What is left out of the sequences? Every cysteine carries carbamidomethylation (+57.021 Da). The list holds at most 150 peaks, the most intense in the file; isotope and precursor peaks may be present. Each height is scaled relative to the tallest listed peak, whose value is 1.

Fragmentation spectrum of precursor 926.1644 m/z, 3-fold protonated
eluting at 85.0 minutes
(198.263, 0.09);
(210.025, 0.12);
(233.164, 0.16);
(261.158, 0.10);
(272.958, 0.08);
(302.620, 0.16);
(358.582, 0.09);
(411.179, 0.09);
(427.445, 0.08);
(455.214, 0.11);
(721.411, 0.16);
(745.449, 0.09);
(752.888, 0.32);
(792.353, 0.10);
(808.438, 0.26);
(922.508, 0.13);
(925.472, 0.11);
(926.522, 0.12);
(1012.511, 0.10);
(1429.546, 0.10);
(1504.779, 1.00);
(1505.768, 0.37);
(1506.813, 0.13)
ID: FLSPNTAAMLLIPELDEISPAHLQR - tentative
Matched peaks: a2 at 233.164, b2 at 261.158, int(PELD) at 455.214, y6 at 721.411, y13²⁺ at 752.888, y7 at 808.438, y16²⁺ at 922.508, y13 at 1504.779

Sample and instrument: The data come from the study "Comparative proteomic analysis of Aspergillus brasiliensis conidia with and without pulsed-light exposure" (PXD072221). Origin (species): Aspergillus brasiliensis CBS 101740. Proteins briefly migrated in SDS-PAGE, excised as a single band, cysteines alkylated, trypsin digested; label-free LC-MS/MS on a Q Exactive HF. Sample details: strain: CBS 101740; material: conidia; treatment: untreated control; dose: 0 J/cm2. The sample was digested using trypsin. Measured on Q Exactive HF.